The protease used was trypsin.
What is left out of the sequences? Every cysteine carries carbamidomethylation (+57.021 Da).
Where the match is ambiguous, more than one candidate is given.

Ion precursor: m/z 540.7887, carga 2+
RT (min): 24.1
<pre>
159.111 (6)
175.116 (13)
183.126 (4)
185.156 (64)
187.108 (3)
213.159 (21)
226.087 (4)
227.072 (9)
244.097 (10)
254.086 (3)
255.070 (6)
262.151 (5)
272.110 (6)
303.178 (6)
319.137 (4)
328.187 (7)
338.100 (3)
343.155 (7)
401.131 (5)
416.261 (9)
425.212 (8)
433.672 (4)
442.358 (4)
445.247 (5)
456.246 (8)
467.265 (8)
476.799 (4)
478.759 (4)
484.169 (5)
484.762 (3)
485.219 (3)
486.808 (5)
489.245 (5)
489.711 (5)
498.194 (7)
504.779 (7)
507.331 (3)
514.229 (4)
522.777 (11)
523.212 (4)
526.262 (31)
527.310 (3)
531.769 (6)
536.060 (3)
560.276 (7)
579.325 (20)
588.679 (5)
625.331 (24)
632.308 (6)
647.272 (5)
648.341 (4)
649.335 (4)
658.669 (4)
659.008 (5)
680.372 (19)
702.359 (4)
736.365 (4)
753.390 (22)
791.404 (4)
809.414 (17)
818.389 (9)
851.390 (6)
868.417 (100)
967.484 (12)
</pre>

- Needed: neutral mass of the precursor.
  1079.563 Da, which is the difference m/z − 1.00728 multiplied by 2.

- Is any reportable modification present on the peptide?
  Negative.

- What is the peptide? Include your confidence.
  LVDQVTYSR - confident

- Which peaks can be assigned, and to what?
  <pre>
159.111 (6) unassigned
175.116 (13) unassigned
183.126 (4) unassigned
185.156 (64) unassigned
187.108 (3) unassigned
213.159 (21) b2
226.087 (4) unassigned
227.072 (9) unassigned
244.097 (10) unassigned
254.086 (3) unassigned
255.070 (6) unassigned
262.151 (5) y2
272.110 (6) unassigned
303.178 (6) unassigned
319.137 (4) unassigned
328.187 (7) b3
338.100 (3) unassigned
343.155 (7) unassigned
401.131 (5) unassigned
416.261 (9) unassigned
425.212 (8) y3
433.672 (4) unassigned
442.358 (4) unassigned
445.247 (5) unassigned
456.246 (8) b4
467.265 (8) unassigned
476.799 (4) unassigned
478.759 (4) unassigned
484.169 (5) unassigned
484.762 (3) unassigned
485.219 (3) unassigned
486.808 (5) unassigned
489.245 (5) unassigned
489.711 (5) unassigned
498.194 (7) unassigned
504.779 (7) unassigned
507.331 (3) unassigned
514.229 (4) unassigned
522.777 (11) unassigned
523.212 (4) unassigned
526.262 (31) y4
527.310 (3) unassigned
531.769 (6) unassigned
536.060 (3) unassigned
560.276 (7) unassigned
579.325 (20) unassigned
588.679 (5) unassigned
625.331 (24) y5
632.308 (6) unassigned
647.272 (5) unassigned
648.341 (4) unassigned
649.335 (4) unassigned
658.669 (4) unassigned
659.008 (5) unassigned
680.372 (19) unassigned
702.359 (4) unassigned
736.365 (4) y6-NH3
753.390 (22) y6
791.404 (4) unassigned
809.414 (17) unassigned
818.389 (9) unassigned
851.390 (6) y7-NH3
868.417 (100) y7
967.484 (12) y8
</pre>

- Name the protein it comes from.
  DNA-directed RNA polymerase subunit beta (TGME49_258210, A0A125YPG6), residues 210 to 218.

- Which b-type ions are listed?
  b2, b3 and b4.